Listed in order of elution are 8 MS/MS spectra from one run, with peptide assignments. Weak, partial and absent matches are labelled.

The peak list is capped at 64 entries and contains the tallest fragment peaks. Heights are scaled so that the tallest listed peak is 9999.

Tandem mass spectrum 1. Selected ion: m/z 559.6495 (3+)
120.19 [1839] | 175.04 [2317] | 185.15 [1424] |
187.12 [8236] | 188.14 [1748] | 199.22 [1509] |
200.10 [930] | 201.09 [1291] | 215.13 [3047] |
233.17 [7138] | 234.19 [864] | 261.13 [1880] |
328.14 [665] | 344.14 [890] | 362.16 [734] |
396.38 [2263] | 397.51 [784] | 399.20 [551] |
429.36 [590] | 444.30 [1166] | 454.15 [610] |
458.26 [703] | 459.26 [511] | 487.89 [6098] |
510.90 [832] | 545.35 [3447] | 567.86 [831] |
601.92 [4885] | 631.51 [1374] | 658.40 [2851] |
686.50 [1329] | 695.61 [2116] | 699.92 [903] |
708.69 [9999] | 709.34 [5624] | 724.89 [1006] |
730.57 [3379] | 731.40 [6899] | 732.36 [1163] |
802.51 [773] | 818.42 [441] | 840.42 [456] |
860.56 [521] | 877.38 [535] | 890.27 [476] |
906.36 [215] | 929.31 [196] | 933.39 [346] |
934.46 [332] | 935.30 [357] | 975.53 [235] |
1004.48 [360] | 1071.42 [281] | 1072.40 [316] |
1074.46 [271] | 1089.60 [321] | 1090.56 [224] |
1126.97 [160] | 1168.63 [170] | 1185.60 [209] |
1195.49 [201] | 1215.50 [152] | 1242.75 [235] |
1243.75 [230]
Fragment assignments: 175.04 y1 +R | 444.30 y3 +IR | 860.56 y7 | 487.89 y8(2+) +N | 1089.60 y9 +N(deam) | 545.35 y9(2+) | 601.92 y10(2+) +I | 658.40 y11(2+) +I | 708.69 y12(2+) +T | 510.90 y13(3+) +I | 261.13 b2 +FI | 362.16 b3 +T | 1185.60 y10-17 | 699.92 y12-18(2+) | 344.14 b3-18 | 233.17 a2 | 120.19 imm F | 1090.56 y9 iso1
Putative peptide: FITIIN(deam)NTLSDIRR 55%; FITIINN(deam)TLSDIRR 40%

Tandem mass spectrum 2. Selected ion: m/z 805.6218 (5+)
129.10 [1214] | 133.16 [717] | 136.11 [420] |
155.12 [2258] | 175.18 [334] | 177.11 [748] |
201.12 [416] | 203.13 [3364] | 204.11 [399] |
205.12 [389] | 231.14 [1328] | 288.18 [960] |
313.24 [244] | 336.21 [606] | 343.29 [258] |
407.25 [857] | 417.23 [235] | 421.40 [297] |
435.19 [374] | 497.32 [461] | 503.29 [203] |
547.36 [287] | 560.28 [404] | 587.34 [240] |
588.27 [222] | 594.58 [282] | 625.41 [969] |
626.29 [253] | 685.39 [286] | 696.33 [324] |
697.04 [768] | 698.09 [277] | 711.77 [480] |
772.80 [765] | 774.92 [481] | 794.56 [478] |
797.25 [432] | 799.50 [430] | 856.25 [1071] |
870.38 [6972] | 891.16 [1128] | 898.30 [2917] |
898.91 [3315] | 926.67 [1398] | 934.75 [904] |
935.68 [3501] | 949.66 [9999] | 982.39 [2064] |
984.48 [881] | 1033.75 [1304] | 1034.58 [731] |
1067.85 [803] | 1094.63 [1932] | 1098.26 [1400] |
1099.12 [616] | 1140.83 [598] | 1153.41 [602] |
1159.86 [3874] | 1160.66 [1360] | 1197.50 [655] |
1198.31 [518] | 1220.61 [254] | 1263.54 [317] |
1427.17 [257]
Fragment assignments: 497.32 y4 | 625.41 y5 +K | 313.24 y5(2+) | 891.16 y15(2+) | 926.67 y16(2+) +A | 984.48 y17(2+) +D | 1033.75 y18(2+) +V | 1098.26 y19(2+) +E | 1140.83 y31(3+) | 1159.86 y32(3+) +G | 1197.50 y33(3+) +I | 231.14 b2 +VM | 288.18 b3 +G | 435.19 b4 +F | 129.10 y1-18 | 417.23 b4-18 | 587.34 b6-18 | 203.13 a2 | 407.25 a4 | 626.29 y5 iso1
Putative peptide: VMGFIGGTSDRPAPISDKEVDAIMN(deam)RLQQVGDKPRPK 45%; VMGFIGGTSDRPAPISDKEVDAIMNRLQ(deam)QVGDKPRPK 25%; VMGFIGGTSDRPAPISDKEVDAIMNRLQQ(deam)VGDKPRPK 25%; VMGFIGGTSDRPAPISDKEVDAIMNR(cit)LQQVGDKPRPK 5%

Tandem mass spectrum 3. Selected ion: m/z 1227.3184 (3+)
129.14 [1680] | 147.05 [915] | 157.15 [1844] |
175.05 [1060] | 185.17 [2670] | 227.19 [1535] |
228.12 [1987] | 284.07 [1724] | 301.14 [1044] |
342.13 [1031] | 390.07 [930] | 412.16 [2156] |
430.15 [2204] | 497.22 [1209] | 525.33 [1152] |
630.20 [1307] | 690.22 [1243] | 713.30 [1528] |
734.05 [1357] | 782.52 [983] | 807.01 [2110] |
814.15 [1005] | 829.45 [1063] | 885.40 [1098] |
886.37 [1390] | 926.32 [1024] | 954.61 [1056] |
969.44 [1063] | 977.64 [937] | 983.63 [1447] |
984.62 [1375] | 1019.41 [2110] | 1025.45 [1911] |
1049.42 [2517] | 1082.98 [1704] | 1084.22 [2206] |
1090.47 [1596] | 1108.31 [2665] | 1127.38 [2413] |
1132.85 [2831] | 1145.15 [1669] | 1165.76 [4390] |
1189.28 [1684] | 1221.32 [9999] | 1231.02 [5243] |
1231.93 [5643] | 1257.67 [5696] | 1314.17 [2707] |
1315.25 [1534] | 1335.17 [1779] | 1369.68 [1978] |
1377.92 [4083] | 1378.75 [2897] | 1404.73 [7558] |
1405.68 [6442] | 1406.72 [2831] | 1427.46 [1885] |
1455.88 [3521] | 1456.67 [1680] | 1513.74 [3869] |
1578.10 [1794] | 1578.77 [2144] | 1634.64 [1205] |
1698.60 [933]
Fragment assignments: 175.05 y1 +R | 713.30 y7 | 807.01 y16(2+) | 1084.22 y21(2+) | 1314.17 y26(2+) | 1377.92 y27(2+) +Q | 1427.46 y28(2+) +V | 1455.88 y29(2+) +G | 1513.74 y30(2+) +D | 1578.10 y31(2+) +E | 1634.64 y32(2+) +L | 1698.60 y33(2+) +Q | 1165.76 y34(3+) +V | 185.17 b2 +AI | 284.07 b3 +V | 412.16 b4 +Q | 525.33 b5 +L | 1082.98 b21(2+) | 157.15 a2 or y1-18 | 1132.85 y33(3+) or y22-18(2+) | 1369.68 y14-18 or a14 | 1221.32 p-18(3+)
Putative peptide: AIVQLEDGVQISSGDTLARIPQESGGTKDITGGLPR picked at isotope +1 80%; AIVQLEDGVQISSGDTLARIPQ(deam)ESGGTKDITGGLPR 10%

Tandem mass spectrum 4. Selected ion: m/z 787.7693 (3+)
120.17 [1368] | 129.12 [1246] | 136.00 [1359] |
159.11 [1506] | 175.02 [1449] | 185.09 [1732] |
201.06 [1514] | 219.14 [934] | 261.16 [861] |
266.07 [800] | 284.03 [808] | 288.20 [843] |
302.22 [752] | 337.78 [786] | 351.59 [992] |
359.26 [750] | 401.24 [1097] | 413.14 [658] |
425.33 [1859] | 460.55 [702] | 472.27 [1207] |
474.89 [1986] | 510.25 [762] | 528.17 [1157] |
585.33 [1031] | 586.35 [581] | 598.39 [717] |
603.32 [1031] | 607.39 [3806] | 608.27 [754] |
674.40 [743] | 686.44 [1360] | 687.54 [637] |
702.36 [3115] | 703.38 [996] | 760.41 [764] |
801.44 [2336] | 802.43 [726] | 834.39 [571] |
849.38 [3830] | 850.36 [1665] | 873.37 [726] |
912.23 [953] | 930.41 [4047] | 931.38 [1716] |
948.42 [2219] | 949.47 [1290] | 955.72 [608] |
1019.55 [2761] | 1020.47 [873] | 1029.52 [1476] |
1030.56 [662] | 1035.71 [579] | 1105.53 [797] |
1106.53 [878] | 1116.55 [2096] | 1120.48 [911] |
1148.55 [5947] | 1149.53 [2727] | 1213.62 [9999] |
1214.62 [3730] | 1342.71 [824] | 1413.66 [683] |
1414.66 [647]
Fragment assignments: 175.02 y1 +R | 288.20 y2 +L | 401.24 y3 +I | 201.06 y3(2+) | 472.27 y4 +A | 585.33 y5 +I | 686.44 y6 +T | 801.44 y7 +D | 930.41 y8 +E | 1029.52 y9 +V | 1116.55 y10 +S | 1213.62 y11 +P | 607.39 y11(2+) | 1342.71 y12 +E | 603.32 b4 | 302.22 b4(2+) | 702.36 b5 +V | 351.59 b5(2+) | 849.38 b6 +F | 425.33 b6(2+) | 948.42 b7 +V | 474.89 b7(2+) | 1019.55 b8 +A | 510.25 b8(2+) | 1148.55 b9 +E | 598.39 y11-18(2+) | 129.12 a1 | 674.40 a5 | 687.54 y6 iso1 | 703.38 b5 iso1 | 802.43 y7 iso1 | 850.36 b6 iso1 | 931.38 y8 iso1 | 949.47 b7 iso1 | 1020.47 b8 iso1 | 1030.56 y9 iso1 | 1149.53 b9 iso1 | 1214.62 y11 iso1
Putative peptide: RFQK(carb)VFVAEPSVEDTIAILR 85%
Elemental formula: C107H173N29O31
Error: +0.4 ppm

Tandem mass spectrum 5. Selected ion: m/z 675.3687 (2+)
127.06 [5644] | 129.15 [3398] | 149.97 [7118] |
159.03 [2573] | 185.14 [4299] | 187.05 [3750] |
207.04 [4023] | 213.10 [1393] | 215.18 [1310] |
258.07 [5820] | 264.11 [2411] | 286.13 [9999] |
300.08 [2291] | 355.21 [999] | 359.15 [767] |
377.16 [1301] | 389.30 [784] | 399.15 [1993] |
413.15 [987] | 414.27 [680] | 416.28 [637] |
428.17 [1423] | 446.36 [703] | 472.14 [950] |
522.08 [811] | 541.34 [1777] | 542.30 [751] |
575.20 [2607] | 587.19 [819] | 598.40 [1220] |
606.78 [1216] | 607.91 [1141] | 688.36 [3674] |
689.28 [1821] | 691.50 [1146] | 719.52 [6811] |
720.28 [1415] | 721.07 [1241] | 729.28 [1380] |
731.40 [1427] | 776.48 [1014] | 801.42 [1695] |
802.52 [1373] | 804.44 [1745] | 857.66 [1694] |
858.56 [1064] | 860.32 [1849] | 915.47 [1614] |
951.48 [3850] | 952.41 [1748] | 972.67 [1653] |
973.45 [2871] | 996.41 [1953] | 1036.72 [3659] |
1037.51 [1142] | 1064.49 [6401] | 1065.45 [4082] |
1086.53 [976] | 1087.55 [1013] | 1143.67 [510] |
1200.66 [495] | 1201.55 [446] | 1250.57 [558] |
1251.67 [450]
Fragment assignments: 149.97 y1 +M | 207.04 y2 +G | 264.11 y3 +G | 377.16 y4 +L | 804.44 y8 | 951.48 y9 +F | 1064.49 y10 +I | 1250.57 y11 +W | 286.13 b2 +VW | 399.15 b3 +I | 731.40 b6 +FKG | 860.32 b7 +E | 973.45 b8 +I | 1086.53 b9 +L | 1143.67 b10 +G | 1200.66 b11 +G | 359.15 y4-18 | 472.14 y5-18 | 258.07 a2 | 159.03 imm W | 952.41 y9 iso1 | 1065.45 y10 iso1 | 1201.55 b11 iso1 | 1251.67 y11 iso1
Putative peptide: VWIFKGEILGGM 99%
Elemental formula: C65H100N14O15S
Error: +1.1 ppm
Peptide ends: one end was not made by the enzyme

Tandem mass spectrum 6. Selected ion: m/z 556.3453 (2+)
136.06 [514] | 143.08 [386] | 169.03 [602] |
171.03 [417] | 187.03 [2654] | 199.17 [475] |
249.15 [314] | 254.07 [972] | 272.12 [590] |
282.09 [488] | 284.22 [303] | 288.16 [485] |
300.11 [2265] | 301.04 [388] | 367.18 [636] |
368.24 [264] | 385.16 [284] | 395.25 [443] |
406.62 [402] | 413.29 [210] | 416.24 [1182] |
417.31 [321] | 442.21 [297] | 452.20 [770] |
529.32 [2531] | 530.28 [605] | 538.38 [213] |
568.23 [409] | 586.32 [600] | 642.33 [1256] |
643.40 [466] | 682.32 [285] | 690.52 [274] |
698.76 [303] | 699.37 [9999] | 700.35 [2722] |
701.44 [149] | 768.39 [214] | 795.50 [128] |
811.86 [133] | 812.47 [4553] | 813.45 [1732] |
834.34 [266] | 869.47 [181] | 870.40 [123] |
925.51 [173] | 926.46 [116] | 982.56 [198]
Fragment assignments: 288.16 y2 +RL | 416.24 y3 +Q | 529.32 y4 +L | 642.33 y5 +L | 699.37 y6 +G | 812.47 y7 +I | 982.56 y9 +GI | 187.03 b2 +EG | 300.11 b3 +I | 413.29 b4 +I | 682.32 y6-17 | 795.50 y7-17 | 169.03 b2-18 | 282.09 b3-18 | 395.25 b4-18 | 452.20 b5-18 | 272.12 a3 | 385.16 a4 | 442.21 a5 | 417.31 y3 iso1 | 530.28 y4 iso1 | 643.40 y5 iso1 | 700.35 y6 iso1 | 813.45 y7 iso1
Putative peptide: EGIIGLLQRL 99%
Elemental formula: C50H90N14O14
Error: -0.0 ppm
Peptide ends: one end was not made by the enzyme

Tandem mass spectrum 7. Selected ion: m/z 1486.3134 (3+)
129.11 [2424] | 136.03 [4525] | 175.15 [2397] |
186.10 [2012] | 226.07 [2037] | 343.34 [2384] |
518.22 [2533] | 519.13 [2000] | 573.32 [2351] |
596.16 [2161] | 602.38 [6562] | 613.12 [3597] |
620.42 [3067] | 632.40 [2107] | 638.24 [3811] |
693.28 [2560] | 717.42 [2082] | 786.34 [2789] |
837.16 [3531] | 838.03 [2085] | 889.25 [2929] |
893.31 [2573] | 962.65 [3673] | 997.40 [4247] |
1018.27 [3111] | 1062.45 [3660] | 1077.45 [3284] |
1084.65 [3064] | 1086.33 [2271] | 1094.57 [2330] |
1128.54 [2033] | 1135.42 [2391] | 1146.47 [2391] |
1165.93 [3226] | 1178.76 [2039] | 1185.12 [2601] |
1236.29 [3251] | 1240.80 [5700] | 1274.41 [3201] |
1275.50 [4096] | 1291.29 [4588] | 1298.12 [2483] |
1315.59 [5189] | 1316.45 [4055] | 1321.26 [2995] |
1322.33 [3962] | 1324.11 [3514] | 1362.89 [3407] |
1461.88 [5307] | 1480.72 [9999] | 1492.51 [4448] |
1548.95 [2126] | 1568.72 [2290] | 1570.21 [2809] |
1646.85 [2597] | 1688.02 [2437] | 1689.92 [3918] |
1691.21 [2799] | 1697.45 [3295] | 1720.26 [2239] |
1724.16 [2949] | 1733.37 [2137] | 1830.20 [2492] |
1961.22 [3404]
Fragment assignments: 175.15 y1 +R | 602.38 y5 | 717.42 y6 +D | 889.25 y8 +GD | 1018.27 y9 +E | 1146.47 y10 +Q | 1274.41 y11 +K | 997.40 y16(2+) | 1135.42 y18(2+) +FE | 1185.12 y19(2+) +V | 1691.21 y27(2+) | 1321.26 y32(3+) | 1077.45 b9 | 1240.80 b10 +Y | 1094.57 b18(2+) | 1720.26 b27(2+) | 1128.54 y10-18 | 1480.72 p-18(3+) | 136.03 imm Y
Putative peptide: IGYYAQDHEYEFENDLTVFEWMSQ(deam)WKQEGDDEQAVR 45%; IGYYAQDHEYEFENDLTVFEWMSQWKQ(deam)EGDDEQAVR 25%; IGYYAQDHEYEFEN(deam)DLTVFEWMSQWKQEGDDEQAVR 15%

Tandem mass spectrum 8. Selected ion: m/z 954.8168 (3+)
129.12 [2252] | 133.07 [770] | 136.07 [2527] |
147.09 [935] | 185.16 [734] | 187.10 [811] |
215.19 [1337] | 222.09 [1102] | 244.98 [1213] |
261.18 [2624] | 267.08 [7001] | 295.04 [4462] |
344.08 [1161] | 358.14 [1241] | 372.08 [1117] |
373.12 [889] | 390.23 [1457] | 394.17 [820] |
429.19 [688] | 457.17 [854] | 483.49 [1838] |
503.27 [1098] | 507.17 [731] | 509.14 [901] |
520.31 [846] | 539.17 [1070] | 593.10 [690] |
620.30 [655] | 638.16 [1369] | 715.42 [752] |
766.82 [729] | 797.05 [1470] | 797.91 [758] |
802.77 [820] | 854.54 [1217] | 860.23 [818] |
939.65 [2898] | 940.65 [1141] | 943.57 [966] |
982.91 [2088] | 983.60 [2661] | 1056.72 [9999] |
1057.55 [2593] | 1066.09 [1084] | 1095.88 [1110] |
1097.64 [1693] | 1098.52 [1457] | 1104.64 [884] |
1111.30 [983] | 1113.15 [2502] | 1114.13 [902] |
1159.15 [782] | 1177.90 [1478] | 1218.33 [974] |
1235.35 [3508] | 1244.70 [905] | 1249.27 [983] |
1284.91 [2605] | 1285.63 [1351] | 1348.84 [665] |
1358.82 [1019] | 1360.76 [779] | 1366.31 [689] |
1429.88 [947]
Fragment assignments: nothing assigned
Putative peptide: none found

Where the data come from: Digest: trypsin. Note that the data were acquired on Orbitrap Fusion with HCD fragmentation. Low-resolution MS/MS; allow 0.5 m/z on fragment masses.